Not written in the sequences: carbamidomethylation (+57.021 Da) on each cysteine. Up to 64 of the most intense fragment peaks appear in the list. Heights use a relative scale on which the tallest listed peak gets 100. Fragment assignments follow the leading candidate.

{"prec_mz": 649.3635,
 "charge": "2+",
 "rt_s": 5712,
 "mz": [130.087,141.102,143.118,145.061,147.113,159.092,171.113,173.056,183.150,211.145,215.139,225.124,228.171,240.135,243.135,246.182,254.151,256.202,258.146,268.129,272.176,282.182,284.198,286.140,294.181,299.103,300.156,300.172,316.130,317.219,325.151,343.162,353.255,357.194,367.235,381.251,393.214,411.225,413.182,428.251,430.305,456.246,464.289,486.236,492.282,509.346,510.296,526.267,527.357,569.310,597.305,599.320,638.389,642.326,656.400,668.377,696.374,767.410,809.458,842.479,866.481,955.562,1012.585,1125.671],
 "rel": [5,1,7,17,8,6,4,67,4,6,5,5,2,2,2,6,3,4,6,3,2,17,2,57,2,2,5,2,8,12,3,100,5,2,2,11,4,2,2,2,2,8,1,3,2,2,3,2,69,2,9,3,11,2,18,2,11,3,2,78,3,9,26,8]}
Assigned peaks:
m/z 130.087: y1-17
m/z 143.118: int. LG-28
m/z 145.061: a1
m/z 147.113: y1
m/z 159.092: imm(W)
m/z 171.113: int. LG
m/z 173.056: b1
m/z 183.150: int. PL-28
m/z 211.145: int. PL
m/z 228.171: y2-18
m/z 246.182: y2
m/z 258.146: a2
m/z 268.129: b2-18
m/z 272.176: int. IW-28
m/z 282.182: int. PLA
m/z 284.198: int. LGI
m/z 286.140: b2
m/z 300.172: int. IW
m/z 316.130: int. WE
m/z 317.219: y3
m/z 325.151: b3-18
m/z 343.162: b3
m/z 357.194: int. GIW
m/z 381.251: int. PLAV
m/z 411.225: int. EPLA
m/z 413.182: int. WEP
m/z 428.251: a4
m/z 430.305: y4
m/z 456.246: b4
m/z 486.236: int. GIWE
m/z 526.267: int. IWEP
m/z 527.357: y5
m/z 638.389: y6-18
m/z 642.326: b5
m/z 656.400: y6
m/z 842.479: y7
m/z 955.562: y8
m/z 1012.585: y9
m/z 1125.671: y10
Candidate peptides:
#1 [Carbamyl]-ELGIWEPLAVK, very likely
Elemental formula: C61H96N14O17
Monoisotopic mass: 1296.7078 Da
Bond coverage: 10 of 10
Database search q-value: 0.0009
Protein: T-complex protein 1 subunit gamma (CCT3, P49368)
Position in protein: 492-502
Species: Homo sapiens
Observed mass: 1296.712 Da

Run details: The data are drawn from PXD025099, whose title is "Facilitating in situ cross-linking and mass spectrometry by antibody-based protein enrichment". The sample was prepared from Homo sapiens. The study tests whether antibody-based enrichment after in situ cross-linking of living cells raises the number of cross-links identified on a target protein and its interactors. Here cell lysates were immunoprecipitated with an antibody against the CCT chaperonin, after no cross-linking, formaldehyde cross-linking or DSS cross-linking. Sample conditions: treatment: no cross-linker; extract: anti-CCT antibody immunoprecipitation. The protease here was trypsin. Data were collected with HCD fragmentation on Q Exactive HF.